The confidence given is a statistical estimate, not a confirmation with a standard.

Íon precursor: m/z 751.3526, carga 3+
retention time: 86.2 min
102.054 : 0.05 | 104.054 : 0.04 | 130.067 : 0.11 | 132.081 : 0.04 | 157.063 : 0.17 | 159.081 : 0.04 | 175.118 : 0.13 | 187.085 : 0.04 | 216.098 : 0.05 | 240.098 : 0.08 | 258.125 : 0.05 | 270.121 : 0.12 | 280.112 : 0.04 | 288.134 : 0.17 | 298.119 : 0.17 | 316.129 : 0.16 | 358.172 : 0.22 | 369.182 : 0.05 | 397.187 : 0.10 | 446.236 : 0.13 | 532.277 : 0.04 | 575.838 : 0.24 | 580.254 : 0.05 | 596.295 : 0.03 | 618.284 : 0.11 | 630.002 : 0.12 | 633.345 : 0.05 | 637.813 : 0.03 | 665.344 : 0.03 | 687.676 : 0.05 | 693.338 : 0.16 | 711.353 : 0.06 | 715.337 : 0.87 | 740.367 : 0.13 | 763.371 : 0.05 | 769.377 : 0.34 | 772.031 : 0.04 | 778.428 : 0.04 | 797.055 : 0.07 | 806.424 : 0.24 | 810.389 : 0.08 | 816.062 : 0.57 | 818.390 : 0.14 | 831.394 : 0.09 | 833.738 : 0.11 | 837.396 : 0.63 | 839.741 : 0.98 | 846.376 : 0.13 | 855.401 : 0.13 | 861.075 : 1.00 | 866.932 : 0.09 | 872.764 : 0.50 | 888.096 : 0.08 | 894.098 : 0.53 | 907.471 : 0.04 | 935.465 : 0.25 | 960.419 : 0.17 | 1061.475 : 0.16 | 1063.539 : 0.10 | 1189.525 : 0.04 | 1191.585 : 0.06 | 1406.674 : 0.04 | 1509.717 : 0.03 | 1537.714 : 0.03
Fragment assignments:
  102.054 E immonium
  104.054 M immonium
  175.118 y1
  358.172 y7 2+
  446.236 y4
  580.254 b4
  596.295 b9 2+
  618.284 y6
  637.813 b10-H2O 2+
  665.344 a5
  693.338 b5
  715.337 y7
  778.428 a6
  806.424 b6
  837.396 b14-H2O 2+
  846.376 y8
  907.471 a7
  935.465 b7
  960.419 y9
  1061.475 y10
  1189.525 y11
  1191.585 b9
  1406.674 b11
  1509.717 a12
  1537.714 b12
Peptide call: YREMLLEQQTNMPGDAAER (firm)
Elemental formula: C93H150N28O33S2
Bond coverage: 12 of 18
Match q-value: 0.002
Precursor neutral mass: 2251.036 Da
Stretches of unproven order: Y1-M4, G14-D15, A16-E18

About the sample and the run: The sample analysed here came from Arabidopsis thaliana. Sample conditions: strain: Col-0; extract: GFP-Trap immunoprecipitate, on-bead tryptic digest. Proteins were cut into peptides with trypsin. The mass spectrometer used for acquisition was Orbitrap Exploris 480.